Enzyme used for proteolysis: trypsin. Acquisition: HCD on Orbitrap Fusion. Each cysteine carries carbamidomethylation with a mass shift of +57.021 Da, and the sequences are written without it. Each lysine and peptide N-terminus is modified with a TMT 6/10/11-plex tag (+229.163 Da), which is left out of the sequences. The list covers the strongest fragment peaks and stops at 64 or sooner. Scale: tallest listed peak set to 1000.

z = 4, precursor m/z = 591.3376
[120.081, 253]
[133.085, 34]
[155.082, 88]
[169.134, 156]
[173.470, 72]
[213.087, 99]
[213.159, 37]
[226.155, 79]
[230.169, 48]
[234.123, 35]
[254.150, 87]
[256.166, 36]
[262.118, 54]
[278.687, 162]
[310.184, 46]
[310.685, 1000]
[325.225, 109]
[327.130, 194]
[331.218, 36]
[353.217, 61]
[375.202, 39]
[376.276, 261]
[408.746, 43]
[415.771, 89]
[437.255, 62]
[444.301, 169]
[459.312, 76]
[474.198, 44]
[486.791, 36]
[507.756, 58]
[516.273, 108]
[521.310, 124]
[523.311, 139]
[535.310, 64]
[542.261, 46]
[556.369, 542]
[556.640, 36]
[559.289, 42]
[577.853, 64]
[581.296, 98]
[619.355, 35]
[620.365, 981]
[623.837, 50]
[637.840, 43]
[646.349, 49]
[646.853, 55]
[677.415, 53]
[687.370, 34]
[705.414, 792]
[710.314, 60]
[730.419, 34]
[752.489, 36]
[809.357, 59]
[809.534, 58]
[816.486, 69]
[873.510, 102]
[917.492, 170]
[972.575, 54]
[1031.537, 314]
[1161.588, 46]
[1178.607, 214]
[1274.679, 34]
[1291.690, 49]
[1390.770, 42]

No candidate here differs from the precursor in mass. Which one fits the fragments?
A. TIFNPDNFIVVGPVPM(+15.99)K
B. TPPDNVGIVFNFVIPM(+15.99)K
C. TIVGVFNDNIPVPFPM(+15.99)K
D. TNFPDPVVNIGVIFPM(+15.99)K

Final answer: A, TIFNPDNFIVVGPVPM(+15.99)K.

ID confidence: high
Assigned peaks:
imm(F) 120.081
internal GP 155.082
internal PD 213.087
internal IV 213.159
whole tag 230.169
internal FN-CO 234.123
internal VGP 254.150
internal VVG 256.166
internal FN 262.118
y(3)-CH4SO^2 278.687
y(3)^2 310.685
internal NPD 327.130
b(1) 331.218
internal VVGP 353.217
internal IFN 375.202
y(1) 376.276
y(5)^2 408.746
y(6)^2 437.255
b(2) 444.301
y(2)-CH4SO 459.312
internal FNPD 474.198
y(7)^2 486.791
y(2) 523.311
y(3)-CH4SO 556.369
y(3) 620.365
a(4) 677.415
b(4) 705.414
y(5)-CH4SO 752.489
y(5) 816.486
y(6) 873.510
b(6) 917.492
y(7) 972.575
b(7) 1031.537
b(8)-NH3 1161.588
b(8) 1178.607
b(9) 1291.690
b(10) 1390.770